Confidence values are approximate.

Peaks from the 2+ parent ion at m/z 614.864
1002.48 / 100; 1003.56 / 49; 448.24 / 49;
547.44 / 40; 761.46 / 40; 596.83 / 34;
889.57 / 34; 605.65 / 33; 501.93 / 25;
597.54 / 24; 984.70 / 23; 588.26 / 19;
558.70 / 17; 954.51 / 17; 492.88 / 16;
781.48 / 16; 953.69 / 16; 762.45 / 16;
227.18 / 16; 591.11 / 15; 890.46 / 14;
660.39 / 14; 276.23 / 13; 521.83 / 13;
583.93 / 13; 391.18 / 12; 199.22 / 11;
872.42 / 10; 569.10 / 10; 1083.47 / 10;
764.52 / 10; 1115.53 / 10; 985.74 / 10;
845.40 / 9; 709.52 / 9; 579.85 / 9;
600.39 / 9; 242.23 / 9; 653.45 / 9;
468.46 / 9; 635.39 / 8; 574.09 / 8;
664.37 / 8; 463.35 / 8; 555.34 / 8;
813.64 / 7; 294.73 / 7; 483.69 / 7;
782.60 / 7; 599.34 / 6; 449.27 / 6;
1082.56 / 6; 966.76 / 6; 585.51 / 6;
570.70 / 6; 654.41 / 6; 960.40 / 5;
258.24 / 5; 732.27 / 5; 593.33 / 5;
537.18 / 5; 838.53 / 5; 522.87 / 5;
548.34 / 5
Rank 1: IILQTLVGDEK
Certainty: 99%
Calculated monoisotopic mass: 1227.7075 Da | Share of listed intensity explained: 62% | Organism: Trypanosoma brucei | Neutral mass: 1227.713 Da | Residues whose order the peaks leave open: none
Matched peaks: 199.22 a2 | 227.18 b2 | 258.24 y2-18 | 276.23 y2 | 391.18 y3 | 448.24 y4 | 449.27 y4 iso1 | 468.46 b4 | 501.93 y9^2 | 547.44 y5 | 548.34 y5 iso1 | 558.70 y10^2 | 605.65 precursor-18^2 | 660.39 y6 | 664.37 b6-18 | 761.46 y7 | 762.45 y7 iso1 | 764.52 b7-17 | 781.48 b7 | 782.60 b7 iso1 | 838.53 b8 | 872.42 y8-17 | 889.57 y8 | 890.46 y8 iso1 | 953.69 b9 | 1002.48 y9 | 1003.56 y9 iso1 | 1082.56 b10 | 1115.53 y10

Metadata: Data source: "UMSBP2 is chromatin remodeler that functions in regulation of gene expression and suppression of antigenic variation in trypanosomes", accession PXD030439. The biological material was derived from Trypanosoma brucei. Sample details: material: cell lysate; treatment: affinity pull-down with TbUMSBP2 bait; extract: high-salt eluate, SDS-PAGE gel band, tryptic digest. Proteins were cut into peptides with trypsin. Fragmentation was carried out by CID, with LTQ Orbitrap as the instrument. Fragments were measured at unit resolution, so match them within 0.5 m/z.